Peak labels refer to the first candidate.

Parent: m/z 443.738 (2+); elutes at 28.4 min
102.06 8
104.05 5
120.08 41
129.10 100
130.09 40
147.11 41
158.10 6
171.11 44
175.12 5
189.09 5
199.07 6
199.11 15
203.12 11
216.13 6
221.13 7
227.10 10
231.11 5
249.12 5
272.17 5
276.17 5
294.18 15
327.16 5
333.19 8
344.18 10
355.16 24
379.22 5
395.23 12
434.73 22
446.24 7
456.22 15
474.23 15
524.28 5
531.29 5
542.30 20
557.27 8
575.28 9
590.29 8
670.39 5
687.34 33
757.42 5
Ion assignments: 147.11 -> y1 +K; 294.18 -> y2 +F; 395.23 -> y3 +T; 542.30 -> y4 +F; 670.39 -> y5 +K; 757.42 -> y6 +S; 379.22 -> y6 2+; 129.10 -> y1-H2O; 130.09 -> y1-NH3; 276.17 -> y2-H2O; 524.28 -> y4-H2O; 199.07 -> b2-H2O; 327.16 -> b3-H2O; 474.23 -> b4-H2O; 575.28 -> b5-H2O; 102.06 -> a1; 189.09 -> a2; 434.73 -> precursor-H2O 2+; 216.13 -> int SK; 221.13 -> int FT-CO; 231.11 -> int FT-H2O; 249.12 -> int FT; 120.08 -> imm(F)
Assignment: ESKFTFK
How sure: very strong, 99%
Monoisotopic mass: 885.4596 Da
Matched intensity: 64%
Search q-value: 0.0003
Neutral mass: 885.461 Da

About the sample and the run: The sample material stems from Homo sapiens. Sample conditions: run type: fraction series; material: kidney cortex biopsy, pooled; fraction: gel slice 15. Cleavage enzyme: trypsin. Spectrometer: Q Exactive HF.